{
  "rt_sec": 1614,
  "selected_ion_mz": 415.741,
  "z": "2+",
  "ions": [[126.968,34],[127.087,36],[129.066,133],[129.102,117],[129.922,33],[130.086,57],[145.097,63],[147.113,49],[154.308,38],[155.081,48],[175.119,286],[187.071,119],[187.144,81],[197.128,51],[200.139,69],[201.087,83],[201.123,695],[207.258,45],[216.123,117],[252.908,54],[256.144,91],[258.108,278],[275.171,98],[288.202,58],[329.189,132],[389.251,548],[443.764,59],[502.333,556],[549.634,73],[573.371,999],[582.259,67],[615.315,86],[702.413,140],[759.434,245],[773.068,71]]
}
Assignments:
175.119 → y1 +R
288.202 → y2 +I
389.251 → y3 +T
502.333 → y4 +L
573.371 → y5 +A
702.413 → y6 +E
759.434 → y7 +G
129.066 → b2 +AG
258.108 → b3 +E
187.071 → int(GE)
201.087 → int(EA)
Proposed peptides:
1) AGEALTIR 99%
Modified residues: none | Elemental formula: C35H63N11O12 | Theoretical neutral mass: 829.4658 Da | Matched intensity: 60% | Bonds covered: 7 of 7 | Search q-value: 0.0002 | Source protein: ABC transporter permease (THSYN_05020, A0A2K8U494)

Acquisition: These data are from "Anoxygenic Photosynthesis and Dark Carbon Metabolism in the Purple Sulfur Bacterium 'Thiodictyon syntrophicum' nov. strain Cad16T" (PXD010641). Species of origin: Candidatus Thiodictyon syntrophicum str. Cad16. Protease: trypsin. Acquired on Q Exactive with HCD.